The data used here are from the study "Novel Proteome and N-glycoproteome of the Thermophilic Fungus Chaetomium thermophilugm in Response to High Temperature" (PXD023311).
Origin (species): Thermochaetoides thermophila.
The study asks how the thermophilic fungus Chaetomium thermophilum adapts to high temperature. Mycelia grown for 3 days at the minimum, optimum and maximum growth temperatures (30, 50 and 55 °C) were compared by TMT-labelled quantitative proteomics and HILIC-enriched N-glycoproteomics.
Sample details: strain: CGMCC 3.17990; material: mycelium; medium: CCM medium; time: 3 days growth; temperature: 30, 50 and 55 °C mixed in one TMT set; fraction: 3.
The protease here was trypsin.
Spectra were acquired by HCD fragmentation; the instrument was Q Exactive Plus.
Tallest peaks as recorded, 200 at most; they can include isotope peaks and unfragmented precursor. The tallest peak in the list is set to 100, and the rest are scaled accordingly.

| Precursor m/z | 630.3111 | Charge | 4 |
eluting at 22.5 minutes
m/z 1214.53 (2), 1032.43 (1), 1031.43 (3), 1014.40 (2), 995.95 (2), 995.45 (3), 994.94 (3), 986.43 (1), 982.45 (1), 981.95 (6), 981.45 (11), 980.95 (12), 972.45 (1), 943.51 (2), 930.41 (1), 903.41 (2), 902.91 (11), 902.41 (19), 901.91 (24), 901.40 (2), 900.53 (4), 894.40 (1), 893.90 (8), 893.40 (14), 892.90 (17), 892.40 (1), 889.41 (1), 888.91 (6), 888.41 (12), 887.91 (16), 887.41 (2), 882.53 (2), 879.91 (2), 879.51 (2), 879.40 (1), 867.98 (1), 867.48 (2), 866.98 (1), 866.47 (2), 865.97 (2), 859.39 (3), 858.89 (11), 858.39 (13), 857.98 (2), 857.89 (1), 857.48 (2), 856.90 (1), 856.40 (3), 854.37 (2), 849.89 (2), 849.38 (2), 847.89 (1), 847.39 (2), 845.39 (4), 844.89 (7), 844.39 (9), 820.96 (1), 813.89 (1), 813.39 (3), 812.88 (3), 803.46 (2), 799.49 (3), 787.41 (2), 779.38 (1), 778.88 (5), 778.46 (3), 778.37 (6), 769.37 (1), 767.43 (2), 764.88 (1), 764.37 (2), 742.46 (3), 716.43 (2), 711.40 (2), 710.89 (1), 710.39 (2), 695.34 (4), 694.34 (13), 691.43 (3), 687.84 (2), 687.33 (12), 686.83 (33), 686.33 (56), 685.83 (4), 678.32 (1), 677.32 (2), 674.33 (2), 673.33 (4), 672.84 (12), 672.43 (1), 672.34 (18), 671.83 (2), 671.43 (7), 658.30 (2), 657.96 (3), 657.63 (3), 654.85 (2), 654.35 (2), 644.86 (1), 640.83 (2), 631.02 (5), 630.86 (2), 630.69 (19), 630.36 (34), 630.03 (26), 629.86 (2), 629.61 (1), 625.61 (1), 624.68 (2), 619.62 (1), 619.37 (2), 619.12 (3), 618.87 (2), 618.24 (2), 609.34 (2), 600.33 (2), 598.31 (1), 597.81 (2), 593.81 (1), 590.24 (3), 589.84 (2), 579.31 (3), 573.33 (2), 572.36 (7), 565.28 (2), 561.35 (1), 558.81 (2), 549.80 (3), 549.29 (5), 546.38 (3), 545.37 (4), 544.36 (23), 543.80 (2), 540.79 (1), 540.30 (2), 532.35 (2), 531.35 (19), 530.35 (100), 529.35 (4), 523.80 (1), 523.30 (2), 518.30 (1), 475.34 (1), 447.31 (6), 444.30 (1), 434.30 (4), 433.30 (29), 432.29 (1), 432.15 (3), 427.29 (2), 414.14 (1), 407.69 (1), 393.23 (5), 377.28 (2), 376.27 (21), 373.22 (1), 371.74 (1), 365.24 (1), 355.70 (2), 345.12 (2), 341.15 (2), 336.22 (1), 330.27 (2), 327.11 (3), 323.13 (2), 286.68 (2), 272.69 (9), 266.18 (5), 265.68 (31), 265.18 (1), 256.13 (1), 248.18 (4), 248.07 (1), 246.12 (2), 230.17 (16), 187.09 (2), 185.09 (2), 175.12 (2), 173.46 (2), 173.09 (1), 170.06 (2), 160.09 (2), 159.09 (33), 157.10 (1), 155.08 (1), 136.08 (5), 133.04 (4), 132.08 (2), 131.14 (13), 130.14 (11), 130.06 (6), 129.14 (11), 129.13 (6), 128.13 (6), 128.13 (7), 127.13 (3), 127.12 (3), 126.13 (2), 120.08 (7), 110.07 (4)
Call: [+229.1629]-YWDC[+57.0215]C[+57.0215]K[+229.1629]PSC[+57.0215]SWPGK[+229.1629] (confidence 99%)
PTMs: a TMT 6/10/11-plex tag on the N-terminus, carbamidomethylation on C4, carbamidomethylation on C5, a TMT 6/10/11-plex tag on K6, carbamidomethylation on C9 and a TMT 6/10/11-plex tag on K14
Theoretical neutral mass: 2517.2212 Da
Bonds covered: 12 of 13
From protein: Cellulase (CTHT_0045500, G0S9D9)
Residues: 29-42
Species: Chaetomium thermophilum
Labelled peaks: 126.13 (reporter); 127.12 (reporter); 127.13 (reporter); 128.13 (reporter); 128.13 (reporter); 129.13 (reporter); 129.14 (reporter); 130.14 (reporter); 131.14 (reporter); 133.04 (imm(C(cam))); 136.08 (imm(Y)); 155.08 (int PG); 157.10 (int PS-CO); 159.09 (imm(W)); 160.09 (imm(W) isotope); 185.09 (int PS); 230.17 (whole tag); 248.07 (int SC[+57.0215]); 265.68 (y3^2+); 266.18 (y3^2+ isotope); 327.11 (int PSC[+57.0215]-H2O); 345.12 (int PSC[+57.0215]); 365.24 (a1); 376.27 (y1); 377.28 (y1 isotope); 393.23 (b1); 432.15 (int PSC[+57.0215]S); 433.30 (y2); 434.30 (y2 isotope); 518.30 (int C[+57.0215]K[+229.1629]); 530.35 (y3); 531.35 (y3 isotope); 532.35 (y3 2nd isotope); 565.28 (y8-H2O^2+); 579.31 (b2); 618.24 (int PSC[+57.0215]SW); 677.32 (b6-H2O^2+); 678.32 (int C[+57.0215]C[+57.0215]K[+229.1629]); 686.33 (b6^2+); 686.83 (b6^2+ isotope); 687.33 (b6^2+ 2nd isotope); 687.84 (b6^2+ 3rd isotope); 694.34 (b3); 695.34 (b3 isotope); 716.43 (y4); 769.37 (b8-H2O^2+); 778.37 (b8^2+); 778.88 (b8^2+ isotope); 779.38 (b8^2+ 2nd isotope); 803.46 (y5); 849.38 (b9-H2O^2+); 849.89 (b9-H2O^2+ isotope); 854.37 (b4); 858.39 (b9^2+); 858.89 (b9^2+ isotope); 859.39 (b9^2+ 2nd isotope); 892.90 (b10-H2O^2+); 893.40 (b10-H2O^2+ isotope); 893.90 (b10-H2O^2+ 2nd isotope); 894.40 (b10-H2O^2+ 3rd isotope); 901.91 (b10^2+); 902.41 (b10^2+ isotope); 902.91 (b10^2+ 2nd isotope); 903.41 (b10^2+ 3rd isotope); 986.43 (b11-NH3^2+); 994.94 (b11^2+); 995.45 (b11^2+ isotope); 995.95 (b11^2+ 2nd isotope); 1014.40 (b5)